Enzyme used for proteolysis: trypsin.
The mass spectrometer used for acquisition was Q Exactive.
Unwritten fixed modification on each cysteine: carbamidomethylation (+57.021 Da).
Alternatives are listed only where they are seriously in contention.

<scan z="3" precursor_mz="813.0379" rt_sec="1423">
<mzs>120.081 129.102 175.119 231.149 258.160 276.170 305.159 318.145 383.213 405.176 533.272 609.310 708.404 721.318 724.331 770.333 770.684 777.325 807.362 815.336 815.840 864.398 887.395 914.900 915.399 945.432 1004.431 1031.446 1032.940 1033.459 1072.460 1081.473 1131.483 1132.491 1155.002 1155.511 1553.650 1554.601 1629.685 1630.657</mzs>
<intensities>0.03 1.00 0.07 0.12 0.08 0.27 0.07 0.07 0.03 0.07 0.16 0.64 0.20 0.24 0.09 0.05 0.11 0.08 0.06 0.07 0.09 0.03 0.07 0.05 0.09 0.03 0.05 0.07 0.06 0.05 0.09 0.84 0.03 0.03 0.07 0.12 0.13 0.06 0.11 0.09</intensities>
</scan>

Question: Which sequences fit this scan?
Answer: KFPGYSKPEGEGEGSYDPEAHR
Certainty: 0.99

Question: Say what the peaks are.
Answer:
120.081,imm. F
175.119,y1
258.160,b2-H2O
276.170,b2
305.159,y5 2+
318.145,int PGY
383.213,y3
405.176,int PGYS
533.272,int PGYSK
609.310,y5
721.318,y20 3+
724.331,y6
770.333,y21 3+
807.362,precursor-NH3 3+
815.336,y15 2+
815.840,y15 2+ iso1
887.395,y7
914.900,b17 2+
915.399,b17 2+ iso1
1004.431,y18 2+
1031.446,y9
1032.940,y19 2+
1072.460,y20-H2O 2+
1081.473,y20 2+
1155.002,y21 2+
1155.511,y21 2+ iso1
1629.685,y15